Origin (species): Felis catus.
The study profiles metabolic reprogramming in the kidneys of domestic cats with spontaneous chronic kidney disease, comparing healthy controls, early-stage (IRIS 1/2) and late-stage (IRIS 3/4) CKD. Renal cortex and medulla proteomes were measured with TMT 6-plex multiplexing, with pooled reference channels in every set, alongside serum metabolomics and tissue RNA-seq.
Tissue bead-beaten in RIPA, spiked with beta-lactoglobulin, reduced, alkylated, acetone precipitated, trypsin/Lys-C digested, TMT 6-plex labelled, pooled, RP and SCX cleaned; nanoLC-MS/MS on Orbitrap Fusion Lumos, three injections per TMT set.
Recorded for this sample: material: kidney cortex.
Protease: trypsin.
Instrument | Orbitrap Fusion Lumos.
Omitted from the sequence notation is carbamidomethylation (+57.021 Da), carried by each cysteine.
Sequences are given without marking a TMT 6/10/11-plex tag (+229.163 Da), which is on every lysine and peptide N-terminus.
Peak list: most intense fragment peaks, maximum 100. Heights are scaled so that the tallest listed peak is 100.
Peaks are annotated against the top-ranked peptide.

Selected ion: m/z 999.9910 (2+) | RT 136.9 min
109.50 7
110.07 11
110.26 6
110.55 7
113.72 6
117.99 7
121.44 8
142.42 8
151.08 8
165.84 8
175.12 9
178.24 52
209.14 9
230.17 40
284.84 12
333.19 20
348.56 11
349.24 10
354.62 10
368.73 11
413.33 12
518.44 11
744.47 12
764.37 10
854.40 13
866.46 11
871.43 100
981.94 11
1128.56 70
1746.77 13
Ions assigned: {"175.12": "y1 +R", "333.19": "y3 +AS", "871.43": "y8", "866.46": "b6", "1128.56": "b8 +FD", "854.40": "y8-NH3", "230.17": "cleaved tag"}
Assignment: VGGEFFFDPQPTDASR (probable)
PTMs: only the fixed ones
Elemental formula: C88[13C]4H132N21[15N]O28
Theoretical neutral mass: 1997.9686 Da
Bond coverage: 4 of 15
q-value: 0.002
Protein: Oxidoreductase NAD-binding domain-containing protein 1 (OXNAD1, A0ABI8A210)
Order not shown by the fragments: V1-F6, F7-D8, P9-D13, A14-S15